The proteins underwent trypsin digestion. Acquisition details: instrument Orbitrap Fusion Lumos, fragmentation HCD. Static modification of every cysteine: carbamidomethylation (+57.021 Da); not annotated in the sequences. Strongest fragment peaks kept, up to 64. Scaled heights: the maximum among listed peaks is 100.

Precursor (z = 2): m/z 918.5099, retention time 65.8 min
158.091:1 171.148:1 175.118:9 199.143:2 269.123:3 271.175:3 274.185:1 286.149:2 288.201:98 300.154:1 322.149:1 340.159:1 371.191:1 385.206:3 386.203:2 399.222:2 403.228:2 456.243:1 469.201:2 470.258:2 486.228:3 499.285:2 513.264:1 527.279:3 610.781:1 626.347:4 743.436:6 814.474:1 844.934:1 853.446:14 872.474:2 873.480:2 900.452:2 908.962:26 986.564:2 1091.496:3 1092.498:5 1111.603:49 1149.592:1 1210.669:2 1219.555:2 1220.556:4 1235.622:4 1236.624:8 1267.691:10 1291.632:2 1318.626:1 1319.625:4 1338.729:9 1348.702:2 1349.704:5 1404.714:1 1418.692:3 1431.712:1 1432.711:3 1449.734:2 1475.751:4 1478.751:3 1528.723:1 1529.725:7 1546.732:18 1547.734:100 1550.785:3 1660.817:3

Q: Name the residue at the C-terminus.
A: Arginine, written R.

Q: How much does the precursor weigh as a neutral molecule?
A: Neutral mass = 2 × (m/z − 1.00728) = 1835.005 Da.

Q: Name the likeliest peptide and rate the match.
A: VVADIAGVPAQ(+0.98)INIAEVR
Reliability: strong

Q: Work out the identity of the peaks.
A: 158.091: y1-NH3, 171.148: a2, 175.118: y1, 199.143: b2, 274.185: y2, 300.154: internal ADI, 371.191: internal ADIA, 385.206: b4, 386.203: y3-NH3, 399.222: internal VADI, 403.228: y3, 470.258: internal Q(+0.98)INI, 626.347: b7, 814.474: y7, 1111.603: y10, 1210.669: y11, 1267.691: y12, 1338.729: y13

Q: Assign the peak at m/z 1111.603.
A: At m/z 1111.603: y10, corresponding to the last 10 residues (PAQINIAEVR), charge 1+.

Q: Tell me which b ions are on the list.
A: b2, b4 and b7.

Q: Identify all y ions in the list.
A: y1, y2, y3, y7, y10, y11, y12 and y13.